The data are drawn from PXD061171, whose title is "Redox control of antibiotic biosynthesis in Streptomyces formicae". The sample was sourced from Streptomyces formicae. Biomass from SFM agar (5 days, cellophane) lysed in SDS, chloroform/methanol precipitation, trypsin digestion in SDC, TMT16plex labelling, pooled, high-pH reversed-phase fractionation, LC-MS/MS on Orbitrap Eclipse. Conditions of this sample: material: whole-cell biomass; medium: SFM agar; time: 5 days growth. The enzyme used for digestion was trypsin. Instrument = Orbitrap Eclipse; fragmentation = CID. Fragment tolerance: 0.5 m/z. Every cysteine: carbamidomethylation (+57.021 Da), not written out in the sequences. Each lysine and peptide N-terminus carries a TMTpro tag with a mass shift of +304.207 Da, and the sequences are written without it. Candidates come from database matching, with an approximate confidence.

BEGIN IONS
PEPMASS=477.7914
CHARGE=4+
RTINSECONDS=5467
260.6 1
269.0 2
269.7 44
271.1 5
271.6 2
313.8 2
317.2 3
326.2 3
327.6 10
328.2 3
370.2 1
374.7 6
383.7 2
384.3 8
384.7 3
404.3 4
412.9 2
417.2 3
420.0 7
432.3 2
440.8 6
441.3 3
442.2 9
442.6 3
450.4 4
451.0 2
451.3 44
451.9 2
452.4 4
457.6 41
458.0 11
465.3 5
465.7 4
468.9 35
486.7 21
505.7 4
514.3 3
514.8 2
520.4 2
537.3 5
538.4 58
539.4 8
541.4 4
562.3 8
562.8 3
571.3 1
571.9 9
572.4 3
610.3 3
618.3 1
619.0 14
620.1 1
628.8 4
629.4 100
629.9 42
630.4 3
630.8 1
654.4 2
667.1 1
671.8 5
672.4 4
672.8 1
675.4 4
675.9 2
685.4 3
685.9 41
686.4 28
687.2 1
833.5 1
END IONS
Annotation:
ion	m/z
y1+	451.3
y2+	538.4
y2++	269.7
b1+	442.2
b2+	541.4
b3+	654.4
b3++	327.6
b8++	629.4
b9++	685.9
y8-H2O++	619.0
y2+ isotope	539.4
Proposed peptide: HVLIIFDDLSK (confidence 99%)
Modified residues: only the fixed ones
Monoisotopic mass: 1907.1377 Da
Error: -0.6 ppm
Explained intensity: 49%
Protein: ATP synthase subunit alpha (atpA, A0ABY3WLA3)
Protein positions: 267-277
Organism: Streptomyces formicae
Neutral mass: 1907.136 Da